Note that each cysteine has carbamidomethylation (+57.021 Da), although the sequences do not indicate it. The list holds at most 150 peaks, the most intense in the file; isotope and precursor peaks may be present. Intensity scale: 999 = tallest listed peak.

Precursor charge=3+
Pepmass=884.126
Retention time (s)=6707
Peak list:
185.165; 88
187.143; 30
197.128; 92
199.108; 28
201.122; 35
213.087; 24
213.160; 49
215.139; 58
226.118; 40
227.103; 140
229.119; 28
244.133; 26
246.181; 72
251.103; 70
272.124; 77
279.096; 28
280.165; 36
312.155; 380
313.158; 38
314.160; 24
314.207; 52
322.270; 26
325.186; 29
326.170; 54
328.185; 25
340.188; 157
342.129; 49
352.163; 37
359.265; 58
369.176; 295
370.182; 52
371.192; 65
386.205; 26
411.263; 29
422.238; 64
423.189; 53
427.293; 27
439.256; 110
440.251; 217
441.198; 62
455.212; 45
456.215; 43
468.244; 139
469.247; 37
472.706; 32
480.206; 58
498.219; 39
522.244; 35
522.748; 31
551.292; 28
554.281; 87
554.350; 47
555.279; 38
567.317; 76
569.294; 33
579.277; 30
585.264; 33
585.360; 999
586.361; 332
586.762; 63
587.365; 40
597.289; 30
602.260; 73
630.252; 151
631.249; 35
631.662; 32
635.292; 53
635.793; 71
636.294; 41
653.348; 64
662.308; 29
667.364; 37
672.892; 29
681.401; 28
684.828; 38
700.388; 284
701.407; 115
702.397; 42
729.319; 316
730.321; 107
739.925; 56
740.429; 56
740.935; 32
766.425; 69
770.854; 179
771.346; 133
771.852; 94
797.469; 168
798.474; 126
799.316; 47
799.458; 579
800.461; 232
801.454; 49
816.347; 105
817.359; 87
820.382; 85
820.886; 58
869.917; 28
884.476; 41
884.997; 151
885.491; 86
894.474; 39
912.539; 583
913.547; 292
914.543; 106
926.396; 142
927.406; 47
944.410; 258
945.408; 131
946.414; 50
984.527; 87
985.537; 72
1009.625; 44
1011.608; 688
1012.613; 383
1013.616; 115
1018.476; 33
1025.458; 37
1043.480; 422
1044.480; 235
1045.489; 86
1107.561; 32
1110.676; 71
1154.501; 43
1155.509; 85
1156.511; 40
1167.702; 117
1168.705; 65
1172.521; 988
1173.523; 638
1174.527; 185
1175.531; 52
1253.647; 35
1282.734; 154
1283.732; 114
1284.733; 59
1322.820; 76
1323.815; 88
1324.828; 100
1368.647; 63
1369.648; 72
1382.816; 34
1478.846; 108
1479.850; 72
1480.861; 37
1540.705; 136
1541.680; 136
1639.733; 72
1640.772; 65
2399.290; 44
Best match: DYVDHVSQVEPVDGVVLVDPELVK
Match probability: 99%
Alternatives: -
Mods: none; Theoretical neutral mass: 2649.3538 Da; Bond coverage: 18 of 23; Protein's organism: Mus musculus; Precursor neutral mass: 2649.356 Da; Order not shown by the fragments: D1-Y2, V3-H5, P20-E21, V23-K24
Assignments: 585.36 [y(5)+] | 1172.52 [b(10)+] | 1011.61 [y(9)+] | 1173.52 [b(10)+ M+1] | 912.54 [y(8)+] | 799.46 [y(7)+] | 1043.48 [b(9)+] | 1012.61 [y(9)+ M+1] | 312.16 [int. PVD] | 586.36 [y(5)+ M+1] | 729.32 [b(6)+] | 369.18 [int. PVDG] | 913.55 [y(8)+ M+1] | 700.39 [y(6)+] | 944.41 [b(8)+] | 1044.48 [b(9)+ M+1] | 800.46 [y(7)+ M+1] | 1174.53 [b(10)+ M+2] | 770.85 [b(14)++] | 340.19 [int. PEL] | 1282.73 [y(12)+] | 630.25 [b(5)+] | 926.40 [b(8)-H2O+] | 227.10 [int. EP] | 468.24 [int. PVDGV] | 1540.71 [b(14)+] | 945.41 [b(8)+ M+1] | 1167.70 [y(11)+] | 1013.62 [y(9)+ M+2] | 1283.73 [y(12)+ M+1] | 439.26 [int. PELV] | 1478.85 [y(14)+] | 730.32 [b(6)+ M+1] | 914.54 [y(8)+ M+2] | 816.35 [b(7)+] | 197.13 [int. PV] | 185.17 [int. VL-CO] | 1045.49 [b(9)+ M+2] | 820.38 [b(15)++] | 272.12 [int. VDG] | 567.32 [int. PVDGVV] | 602.26 [a(5)+] | 1369.65 [b(12)+ M+1] | 246.18 [y(2)+] | 1479.85 [y(14)+ M+1] | 1110.68 [y(10)+] | 635.79 [b(11)++ M+1] | 251.10 [a(2)+] | 1168.71 [y(11)+ M+1] | 371.19 [int. VDGV] | 586.76 [b(10)++] | 1368.65 [b(12)+] | 441.20 [int. EPVD] | 1284.73 [y(12)+ M+2] | 359.27 [y(3)+] | 820.89 [b(15)++ M+1] | 739.93 [y(14)++] | 740.43 [y(14)++ M+1] | 326.17 [int. VEP] | 635.29 [b(11)++] | 370.18 [int. PVDG M+1] | 1175.53 [b(10)+ M+3] | 946.41 [b(8)+ M+2] | 342.13 [int. DPE] | 213.16 [int. VL] | 927.41 [b(8)-H2O+ M+1] | 455.21 [int. DPEL] | 1154.50 [b(10)-H2O+] | 636.29 [b(11)++ M+2] | 587.37 [y(5)+ M+2] | 684.83 [b(12)++] | 313.16 [int. PVD M+1] | 1480.86 [y(14)+ M+2] | 352.16 [int. VDH] | 1025.46 [b(9)-H2O+] | 469.25 [int. PVDGV M+1] | 522.24 [b(9)++] | 201.12 [int. VE-CO] | 740.94 [y(14)++ M+2] | 472.71 [b(8)++] | 522.75 [b(9)++ M+1] | 229.12 [int. VE] | 869.92 [b(16)++] | 279.10 [b(2)+] | 199.11 [int. EP-CO] | 328.19 [int. LVD] | 213.09 [int. DP]

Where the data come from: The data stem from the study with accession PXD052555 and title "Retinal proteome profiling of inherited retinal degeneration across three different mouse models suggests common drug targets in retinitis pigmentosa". organism=Mus musculus. Retinal proteomes of inherited retinal degeneration mouse models were compared with age- and sex-matched wild-type mice to find shared disease pathways and possible drug targets in retinitis pigmentosa. This set holds the rd10 cohort reared in darkness to postnatal day 28, then moved to cyclic light and sampled at postnatal day 38, with 6 rd10 and 6 wild-type retinas analysed by data-dependent acquisition. Sample details: material: retina; genotype: wild type; health: healthy; time: postnatal day 38; setting: dark rearing to postnatal day 28, then cyclic light rearing for 9 days; sex: male. The peptides result from digestion with trypsin. MS2 spectra: HCD, acquired on Q Exactive.